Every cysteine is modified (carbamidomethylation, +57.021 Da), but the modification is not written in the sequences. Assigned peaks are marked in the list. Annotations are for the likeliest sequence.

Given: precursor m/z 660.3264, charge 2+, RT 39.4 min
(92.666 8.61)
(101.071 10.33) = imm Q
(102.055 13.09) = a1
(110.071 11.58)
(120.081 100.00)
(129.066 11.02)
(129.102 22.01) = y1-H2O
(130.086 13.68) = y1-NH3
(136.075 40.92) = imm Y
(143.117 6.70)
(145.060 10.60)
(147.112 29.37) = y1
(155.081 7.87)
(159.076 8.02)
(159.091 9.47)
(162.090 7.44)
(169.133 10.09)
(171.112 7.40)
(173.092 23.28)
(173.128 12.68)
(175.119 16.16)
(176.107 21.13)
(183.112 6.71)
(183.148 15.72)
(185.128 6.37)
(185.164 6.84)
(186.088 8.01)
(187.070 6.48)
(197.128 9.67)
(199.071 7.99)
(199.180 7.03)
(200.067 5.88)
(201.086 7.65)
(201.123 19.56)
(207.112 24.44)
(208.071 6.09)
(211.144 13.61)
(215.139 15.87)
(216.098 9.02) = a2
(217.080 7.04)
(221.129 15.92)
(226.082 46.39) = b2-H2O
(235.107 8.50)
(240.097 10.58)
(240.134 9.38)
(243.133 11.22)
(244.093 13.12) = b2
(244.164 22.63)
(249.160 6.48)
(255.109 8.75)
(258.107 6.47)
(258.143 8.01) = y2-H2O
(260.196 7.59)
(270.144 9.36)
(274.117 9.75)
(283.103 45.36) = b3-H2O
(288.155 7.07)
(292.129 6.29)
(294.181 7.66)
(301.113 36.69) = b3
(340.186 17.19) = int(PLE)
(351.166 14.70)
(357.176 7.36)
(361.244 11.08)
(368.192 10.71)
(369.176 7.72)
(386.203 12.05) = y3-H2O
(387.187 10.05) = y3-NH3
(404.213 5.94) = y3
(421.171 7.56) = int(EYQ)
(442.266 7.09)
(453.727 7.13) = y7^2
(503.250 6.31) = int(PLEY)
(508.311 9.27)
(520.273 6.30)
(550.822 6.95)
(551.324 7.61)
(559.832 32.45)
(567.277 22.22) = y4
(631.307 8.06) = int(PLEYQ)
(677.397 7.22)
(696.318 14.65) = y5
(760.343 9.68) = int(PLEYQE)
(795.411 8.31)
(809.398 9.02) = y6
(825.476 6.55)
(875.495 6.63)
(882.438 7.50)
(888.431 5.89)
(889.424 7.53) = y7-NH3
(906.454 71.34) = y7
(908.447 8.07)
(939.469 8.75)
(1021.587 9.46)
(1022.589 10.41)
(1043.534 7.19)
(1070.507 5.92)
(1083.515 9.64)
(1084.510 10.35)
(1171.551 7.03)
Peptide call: ENGLPLEYQEK
Confidence: firm
Next best: none
Calculated mass: 1318.6405 Da; Precursor error: -1.7 ppm; Matched intensity: 37%; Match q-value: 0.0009; Protein: Gamma-glutamylcyclotransferase (GGCT, O75223); Position in protein: 149-159; Protein's organism: Homo sapiens; Neutral mass: 1318.638 Da; Order not shown by the fragments: E1-N2, Q9-E10

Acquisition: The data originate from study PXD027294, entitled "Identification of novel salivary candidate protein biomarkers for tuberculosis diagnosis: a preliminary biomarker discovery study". This sample is of Homo sapiens origin. Saliva from people presenting with symptoms suggestive of tuberculosis was profiled by label-free shotgun proteomics to find candidate diagnostic protein biomarkers. Eleven confirmed TB cases were age-matched with eleven patients with other respiratory diseases, and pooled TB and non-TB samples were also run. Recorded for this sample: material: saliva. Digested with trypsin. For these measurements the instrument was Q Exactive and fragmentation was done by HCD.